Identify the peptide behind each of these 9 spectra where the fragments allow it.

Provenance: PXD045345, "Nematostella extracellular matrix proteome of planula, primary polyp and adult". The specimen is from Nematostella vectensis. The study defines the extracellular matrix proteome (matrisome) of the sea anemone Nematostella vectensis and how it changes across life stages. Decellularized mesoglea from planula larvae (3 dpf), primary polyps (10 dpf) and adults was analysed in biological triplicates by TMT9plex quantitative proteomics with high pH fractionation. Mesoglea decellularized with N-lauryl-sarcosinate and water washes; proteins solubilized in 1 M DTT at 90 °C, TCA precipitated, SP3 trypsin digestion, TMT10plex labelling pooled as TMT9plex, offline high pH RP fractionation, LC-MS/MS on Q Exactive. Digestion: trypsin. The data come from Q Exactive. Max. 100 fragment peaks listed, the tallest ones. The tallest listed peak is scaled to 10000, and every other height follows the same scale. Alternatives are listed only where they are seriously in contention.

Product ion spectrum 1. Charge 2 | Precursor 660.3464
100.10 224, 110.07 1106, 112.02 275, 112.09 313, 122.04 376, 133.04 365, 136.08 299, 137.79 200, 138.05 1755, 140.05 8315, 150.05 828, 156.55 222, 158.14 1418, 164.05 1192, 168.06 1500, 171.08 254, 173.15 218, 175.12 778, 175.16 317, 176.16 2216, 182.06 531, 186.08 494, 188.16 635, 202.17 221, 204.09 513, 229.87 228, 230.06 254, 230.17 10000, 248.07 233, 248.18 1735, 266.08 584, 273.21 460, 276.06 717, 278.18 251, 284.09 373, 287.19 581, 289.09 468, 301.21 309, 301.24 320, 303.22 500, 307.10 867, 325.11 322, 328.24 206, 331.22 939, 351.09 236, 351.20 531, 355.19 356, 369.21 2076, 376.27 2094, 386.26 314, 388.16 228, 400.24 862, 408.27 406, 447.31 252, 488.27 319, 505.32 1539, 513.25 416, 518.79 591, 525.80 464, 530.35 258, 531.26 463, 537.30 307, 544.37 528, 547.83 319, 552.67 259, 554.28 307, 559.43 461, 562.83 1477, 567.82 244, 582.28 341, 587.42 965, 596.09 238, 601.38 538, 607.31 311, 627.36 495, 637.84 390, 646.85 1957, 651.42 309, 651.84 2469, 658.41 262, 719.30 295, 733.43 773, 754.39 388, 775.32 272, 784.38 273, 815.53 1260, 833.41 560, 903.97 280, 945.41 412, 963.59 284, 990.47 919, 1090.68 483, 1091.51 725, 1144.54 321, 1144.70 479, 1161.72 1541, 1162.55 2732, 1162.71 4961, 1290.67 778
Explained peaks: no ion series assigned
Candidate: unknown

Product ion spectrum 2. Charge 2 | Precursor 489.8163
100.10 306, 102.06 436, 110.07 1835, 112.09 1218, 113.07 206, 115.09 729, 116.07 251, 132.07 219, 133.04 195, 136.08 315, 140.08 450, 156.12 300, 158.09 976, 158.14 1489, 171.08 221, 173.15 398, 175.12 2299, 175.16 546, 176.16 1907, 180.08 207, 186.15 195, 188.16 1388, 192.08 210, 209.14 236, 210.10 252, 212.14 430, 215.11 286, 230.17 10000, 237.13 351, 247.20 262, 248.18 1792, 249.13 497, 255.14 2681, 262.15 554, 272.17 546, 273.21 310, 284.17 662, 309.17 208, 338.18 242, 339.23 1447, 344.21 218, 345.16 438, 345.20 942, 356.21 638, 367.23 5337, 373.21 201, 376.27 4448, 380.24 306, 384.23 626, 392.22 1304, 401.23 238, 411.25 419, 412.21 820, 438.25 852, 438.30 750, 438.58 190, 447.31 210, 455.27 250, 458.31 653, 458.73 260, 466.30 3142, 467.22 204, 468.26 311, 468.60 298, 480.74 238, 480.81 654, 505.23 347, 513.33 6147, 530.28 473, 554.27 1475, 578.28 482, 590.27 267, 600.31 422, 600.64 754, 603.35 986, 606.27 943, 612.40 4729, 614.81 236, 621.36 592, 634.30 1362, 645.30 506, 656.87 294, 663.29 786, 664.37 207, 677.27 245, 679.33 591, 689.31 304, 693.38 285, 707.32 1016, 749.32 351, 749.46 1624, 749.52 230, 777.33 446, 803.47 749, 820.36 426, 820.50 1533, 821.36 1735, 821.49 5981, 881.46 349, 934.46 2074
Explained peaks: no ion series assigned
Candidate: no confident match

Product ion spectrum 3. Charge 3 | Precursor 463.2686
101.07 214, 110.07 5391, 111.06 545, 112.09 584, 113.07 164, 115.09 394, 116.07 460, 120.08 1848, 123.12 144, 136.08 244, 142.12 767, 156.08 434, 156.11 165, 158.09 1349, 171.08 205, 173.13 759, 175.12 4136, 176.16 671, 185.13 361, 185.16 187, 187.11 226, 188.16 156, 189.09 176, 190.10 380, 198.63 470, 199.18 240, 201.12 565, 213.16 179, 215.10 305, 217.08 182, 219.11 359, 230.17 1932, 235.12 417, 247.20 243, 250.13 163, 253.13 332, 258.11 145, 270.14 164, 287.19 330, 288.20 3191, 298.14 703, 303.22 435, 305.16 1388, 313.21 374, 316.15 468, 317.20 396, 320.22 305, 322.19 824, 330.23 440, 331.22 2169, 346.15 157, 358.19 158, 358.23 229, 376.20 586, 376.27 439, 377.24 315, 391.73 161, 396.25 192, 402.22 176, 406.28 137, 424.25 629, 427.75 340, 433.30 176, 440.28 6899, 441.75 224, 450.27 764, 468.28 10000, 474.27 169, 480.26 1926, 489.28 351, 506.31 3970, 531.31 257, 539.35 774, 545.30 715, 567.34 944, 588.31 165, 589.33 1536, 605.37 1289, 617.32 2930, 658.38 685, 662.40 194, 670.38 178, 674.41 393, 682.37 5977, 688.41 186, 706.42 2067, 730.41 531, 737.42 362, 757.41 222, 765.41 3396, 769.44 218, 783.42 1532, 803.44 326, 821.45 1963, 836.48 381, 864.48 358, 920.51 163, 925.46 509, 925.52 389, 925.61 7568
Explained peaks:
175.12  y1+
322.19  y2+
506.31  y4+
605.37  y5+
706.42  y6+
821.45  y7+
920.51  y8+
331.22  b1+
468.28  b2+
567.34  b3+
682.37  b4+
783.42  b5+
441.75  b6++
158.09  y1-NH3+
305.16  y2-NH3+
376.20  y3-NH3+
489.28  y4-NH3+
688.41  y6-H2O+
803.44  y7-H2O+
402.22  y7-H2O++
450.27  b2-H2O+
765.41  b5-H2O+
864.48  b6-H2O+
303.22  a1+
440.28  a2+
539.35  a3+
173.13  TV-CO internal
185.13  LA internal
185.16  VL-CO internal
187.11  VD-CO internal
189.09  DT-CO internal
201.12  TV internal
213.16  VL internal
215.10  VD internal
217.08  DT internal
219.11  AF internal
298.14  VDT-H2O internal
316.15  VDT internal
110.07  immonium H
112.09  immonium R-NH3
120.08  immonium F
230.17  whole tag
Candidate: [+229.1629]-THVDTVLAFR
Estimated probability: 0.99
Cleavages seen: 8 of 9; Source protein: Intraflagellar transport protein 80 homolog (NEMVEDRAFT_v1g167102, A7S6M0)

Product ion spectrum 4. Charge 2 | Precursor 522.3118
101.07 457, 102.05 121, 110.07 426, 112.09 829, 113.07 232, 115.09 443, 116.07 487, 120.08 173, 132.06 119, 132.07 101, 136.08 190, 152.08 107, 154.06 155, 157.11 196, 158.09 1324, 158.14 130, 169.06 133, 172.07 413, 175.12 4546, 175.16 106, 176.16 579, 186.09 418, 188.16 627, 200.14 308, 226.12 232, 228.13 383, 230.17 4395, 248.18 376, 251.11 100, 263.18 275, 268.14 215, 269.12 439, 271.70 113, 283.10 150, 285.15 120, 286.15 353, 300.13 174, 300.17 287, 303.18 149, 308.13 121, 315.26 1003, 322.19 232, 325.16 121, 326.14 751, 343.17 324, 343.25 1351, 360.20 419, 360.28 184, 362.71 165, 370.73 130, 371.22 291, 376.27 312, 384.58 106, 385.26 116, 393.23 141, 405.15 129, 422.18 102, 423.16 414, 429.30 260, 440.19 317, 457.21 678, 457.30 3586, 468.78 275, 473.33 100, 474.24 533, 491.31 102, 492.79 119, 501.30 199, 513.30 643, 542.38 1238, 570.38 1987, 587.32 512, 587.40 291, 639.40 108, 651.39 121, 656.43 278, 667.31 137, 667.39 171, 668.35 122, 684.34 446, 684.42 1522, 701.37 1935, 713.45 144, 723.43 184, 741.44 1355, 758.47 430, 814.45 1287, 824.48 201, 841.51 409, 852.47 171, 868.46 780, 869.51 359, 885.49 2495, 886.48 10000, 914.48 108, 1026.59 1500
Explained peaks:
175.12  y1+
303.18  y2+
360.20  y3+
474.24  y4+
587.32  y5+
701.37  y6+
343.25  b1+
457.30  b2+
570.38  b3+
684.42  b4+
741.44  b5+
869.51  b6+
157.11  y1-H2O+
158.09  y1-NH3+
286.15  y2-NH3+
343.17  y3-NH3+
457.21  y4-NH3+
684.34  y6-NH3+
667.39  b4-NH3+
723.43  b5-H2O+
852.47  b6-NH3+
315.26  a1+
429.30  a2+
542.38  a3+
656.43  a4+
713.45  a5+
841.51  a6+
513.30  precursor-H2O++
172.07  NG internal
186.09  GQ internal
200.14  NI-CO internal
228.13  NI internal
285.15  ING internal
300.13  NGQ internal
101.07  immonium Q
112.09  immonium R-NH3
230.17  whole tag
Candidate: [+229.1629]-LNINGQR
Estimated probability: 0.95
Cleavages seen: 6 of 6

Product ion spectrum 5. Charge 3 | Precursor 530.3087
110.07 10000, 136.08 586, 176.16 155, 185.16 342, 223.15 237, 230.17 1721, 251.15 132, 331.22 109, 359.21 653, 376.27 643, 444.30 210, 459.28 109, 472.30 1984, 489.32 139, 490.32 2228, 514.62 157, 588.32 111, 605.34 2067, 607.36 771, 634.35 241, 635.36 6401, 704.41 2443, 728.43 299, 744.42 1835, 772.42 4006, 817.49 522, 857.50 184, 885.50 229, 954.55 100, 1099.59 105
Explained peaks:
376.27  y1+
490.32  y2+
605.34  y3+
704.41  y4+
817.49  y5+
954.55  y6+
359.21  b1+
472.30  b2+
635.36  b3+
772.42  b4+
885.50  b5+
1099.59  b7+
588.32  y3-NH3+
331.22  a1+
444.30  a2+
607.36  a3+
744.42  a4+
857.50  a5+
223.15  HI-CO internal
251.15  HI internal
110.07  immonium H
136.08  immonium Y
230.17  whole tag
Candidate: [+229.1629]-ELYHIVDNK[+229.1629]
Estimated probability: 0.99
Cleavages seen: 8 of 8; Source protein: Protein GDAP2 homolog (gdap2, A7T167)

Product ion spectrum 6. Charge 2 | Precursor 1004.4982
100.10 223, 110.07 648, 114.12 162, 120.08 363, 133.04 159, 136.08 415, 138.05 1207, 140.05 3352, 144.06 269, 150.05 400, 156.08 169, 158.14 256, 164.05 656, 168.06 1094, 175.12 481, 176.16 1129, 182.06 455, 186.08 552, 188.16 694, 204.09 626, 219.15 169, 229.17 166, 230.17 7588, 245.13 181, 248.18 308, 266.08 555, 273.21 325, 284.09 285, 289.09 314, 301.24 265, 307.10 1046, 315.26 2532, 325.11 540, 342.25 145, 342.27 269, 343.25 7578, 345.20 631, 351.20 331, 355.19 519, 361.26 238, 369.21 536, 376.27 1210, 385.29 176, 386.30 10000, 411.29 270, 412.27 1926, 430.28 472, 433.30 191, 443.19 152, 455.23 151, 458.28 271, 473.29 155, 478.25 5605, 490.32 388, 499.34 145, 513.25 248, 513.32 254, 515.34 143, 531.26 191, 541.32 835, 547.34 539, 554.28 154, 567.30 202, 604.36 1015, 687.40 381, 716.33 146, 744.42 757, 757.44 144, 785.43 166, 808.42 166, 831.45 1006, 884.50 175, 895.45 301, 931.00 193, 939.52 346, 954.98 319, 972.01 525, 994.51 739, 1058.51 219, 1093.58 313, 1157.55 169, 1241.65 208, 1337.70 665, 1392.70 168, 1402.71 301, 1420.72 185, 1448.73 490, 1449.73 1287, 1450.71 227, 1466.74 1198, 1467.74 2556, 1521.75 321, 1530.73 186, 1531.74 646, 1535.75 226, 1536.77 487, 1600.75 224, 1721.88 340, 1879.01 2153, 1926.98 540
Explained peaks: no ion series assigned
Candidate: no confident match

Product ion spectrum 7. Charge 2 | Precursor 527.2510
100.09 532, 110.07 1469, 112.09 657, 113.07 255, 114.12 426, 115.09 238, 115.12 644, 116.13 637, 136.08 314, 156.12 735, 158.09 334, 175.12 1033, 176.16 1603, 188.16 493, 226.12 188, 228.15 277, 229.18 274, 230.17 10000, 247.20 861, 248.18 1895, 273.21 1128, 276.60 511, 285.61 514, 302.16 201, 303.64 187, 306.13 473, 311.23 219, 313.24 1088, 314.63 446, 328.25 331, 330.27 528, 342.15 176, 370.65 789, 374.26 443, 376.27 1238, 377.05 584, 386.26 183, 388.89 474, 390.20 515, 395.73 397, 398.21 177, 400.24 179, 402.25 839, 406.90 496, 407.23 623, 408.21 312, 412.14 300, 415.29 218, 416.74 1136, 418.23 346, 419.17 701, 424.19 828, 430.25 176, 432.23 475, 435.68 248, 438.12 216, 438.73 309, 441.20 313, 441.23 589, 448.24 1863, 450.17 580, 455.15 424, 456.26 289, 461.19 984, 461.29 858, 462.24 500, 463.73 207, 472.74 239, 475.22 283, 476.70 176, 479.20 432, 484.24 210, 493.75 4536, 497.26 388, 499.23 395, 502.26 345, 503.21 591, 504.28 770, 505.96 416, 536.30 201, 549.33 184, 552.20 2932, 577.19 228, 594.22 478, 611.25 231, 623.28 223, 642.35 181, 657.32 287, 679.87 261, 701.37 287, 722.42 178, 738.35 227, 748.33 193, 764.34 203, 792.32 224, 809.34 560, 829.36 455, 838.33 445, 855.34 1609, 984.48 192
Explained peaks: no ion series assigned
Candidate: no reliable match

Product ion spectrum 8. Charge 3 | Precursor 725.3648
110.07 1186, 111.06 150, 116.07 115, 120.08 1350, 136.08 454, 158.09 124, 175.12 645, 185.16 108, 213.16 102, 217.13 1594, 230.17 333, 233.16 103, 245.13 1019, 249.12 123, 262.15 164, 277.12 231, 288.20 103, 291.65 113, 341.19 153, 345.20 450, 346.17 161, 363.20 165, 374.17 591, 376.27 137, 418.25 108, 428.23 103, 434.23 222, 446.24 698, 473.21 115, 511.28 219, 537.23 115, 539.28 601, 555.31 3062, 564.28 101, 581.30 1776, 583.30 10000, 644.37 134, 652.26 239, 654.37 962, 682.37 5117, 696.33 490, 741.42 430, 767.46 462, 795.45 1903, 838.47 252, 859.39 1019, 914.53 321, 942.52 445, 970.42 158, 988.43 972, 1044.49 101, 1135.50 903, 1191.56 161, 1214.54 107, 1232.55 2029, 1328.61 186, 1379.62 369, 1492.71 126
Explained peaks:
175.12  y1+
262.15  y2+
363.20  y3+
434.23  y4+
581.30  y5+
696.33  y6+
859.39  y7+
988.43  y8+
1135.50  y9+
1232.55  y10+
1379.62  y11+
1492.71  y12+
345.20  b1+
446.24  b2+
583.30  b3+
682.37  b4+
795.45  b5+
942.52  b6+
158.09  y1-NH3+
346.17  y3-NH3+
564.28  y5-NH3+
970.42  y8-H2O+
1214.54  y10-H2O+
428.23  b2-H2O+
511.28  b7-H2O++
418.25  a2+
555.31  a3+
654.37  a4+
767.46  a5+
914.53  a6+
185.16  VL-CO internal
213.16  VL internal
217.13  FP-CO internal
245.13  FP internal
249.12  FE-CO internal
277.12  FE internal
374.17  PFE internal
537.23  PFEY internal
652.26  PFEYD internal
110.07  immonium H
120.08  immonium F
136.08  immonium Y
230.17  whole tag
Candidate: [+229.1629]-DTHVLFPFEYDFATSR
Estimated probability: 0.99
Cleavages seen: 15 of 15; Source protein: Uncharacterized protein (NEMVEDRAFT_v1g205968, A7S2Y2)

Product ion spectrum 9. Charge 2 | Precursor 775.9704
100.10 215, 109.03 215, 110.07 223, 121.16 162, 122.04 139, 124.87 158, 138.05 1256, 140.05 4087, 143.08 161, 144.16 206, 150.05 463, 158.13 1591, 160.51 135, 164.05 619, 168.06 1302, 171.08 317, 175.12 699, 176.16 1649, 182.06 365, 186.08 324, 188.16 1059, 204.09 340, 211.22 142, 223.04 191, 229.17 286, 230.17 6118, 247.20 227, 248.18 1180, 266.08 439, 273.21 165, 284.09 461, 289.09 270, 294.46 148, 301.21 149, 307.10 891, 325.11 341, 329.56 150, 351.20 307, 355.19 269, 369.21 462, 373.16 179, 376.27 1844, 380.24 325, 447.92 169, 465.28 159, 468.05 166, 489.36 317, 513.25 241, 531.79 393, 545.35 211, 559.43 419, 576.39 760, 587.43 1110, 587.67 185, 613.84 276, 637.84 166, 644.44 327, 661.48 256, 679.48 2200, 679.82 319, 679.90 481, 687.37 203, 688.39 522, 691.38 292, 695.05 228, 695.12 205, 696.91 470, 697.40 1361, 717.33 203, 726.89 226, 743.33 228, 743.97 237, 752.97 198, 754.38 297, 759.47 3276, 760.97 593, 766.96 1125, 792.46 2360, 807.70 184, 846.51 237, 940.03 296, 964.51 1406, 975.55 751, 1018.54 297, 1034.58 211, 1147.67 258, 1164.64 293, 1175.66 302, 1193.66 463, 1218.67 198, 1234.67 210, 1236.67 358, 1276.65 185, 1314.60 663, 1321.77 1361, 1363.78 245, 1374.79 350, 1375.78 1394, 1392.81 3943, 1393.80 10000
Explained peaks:
376.27  y1+
489.36  y2+
576.39  y3+
792.46  y5+
964.51  y7+
587.43  b1+
644.44  b2+
759.47  b3+
846.51  b4+
975.55  b5+
531.79  b6++
1175.66  b7+
559.43  a1+
1147.67  a7+
766.96  precursor-H2O++
230.17  whole tag
Candidate: [+229.1629]-K[+229.1629]GDSESLK[+229.1629]
Estimated probability: 0.90
Cleavages seen: 7 of 7; Source protein: Deoxynucleoside triphosphate triphosphohydrolase SAMHD1 (NEMVEDRAFT_v1g246030, A7SLH5)